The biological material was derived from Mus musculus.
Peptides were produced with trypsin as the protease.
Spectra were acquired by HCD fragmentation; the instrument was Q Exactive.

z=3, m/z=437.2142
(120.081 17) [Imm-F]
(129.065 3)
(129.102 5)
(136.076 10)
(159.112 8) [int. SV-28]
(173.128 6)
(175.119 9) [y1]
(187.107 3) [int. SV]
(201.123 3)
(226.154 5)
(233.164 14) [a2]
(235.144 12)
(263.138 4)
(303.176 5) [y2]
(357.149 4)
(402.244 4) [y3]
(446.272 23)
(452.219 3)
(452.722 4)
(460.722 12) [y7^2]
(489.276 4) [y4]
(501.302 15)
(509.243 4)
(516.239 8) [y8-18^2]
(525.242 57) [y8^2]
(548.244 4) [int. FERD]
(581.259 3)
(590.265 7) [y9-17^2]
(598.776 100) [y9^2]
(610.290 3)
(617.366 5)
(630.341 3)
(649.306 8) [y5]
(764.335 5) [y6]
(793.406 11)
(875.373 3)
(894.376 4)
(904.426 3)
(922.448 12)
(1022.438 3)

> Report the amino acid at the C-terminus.
R (arginine).

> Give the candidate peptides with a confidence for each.
- LFERDC(cam)SVQR (very strong)

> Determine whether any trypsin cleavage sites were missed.
Yes, 1: after R4.

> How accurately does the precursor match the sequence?
With a calculated m/z of 437.2154, the error comes to -2.8 ppm.

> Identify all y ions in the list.
y1, y2, y3, y4, y5, y6, y7, y8 and y9.

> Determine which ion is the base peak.
The signal at m/z 598.776 is annotated y9^2: the last 9 residues (FERDCSVQR), charge 2+.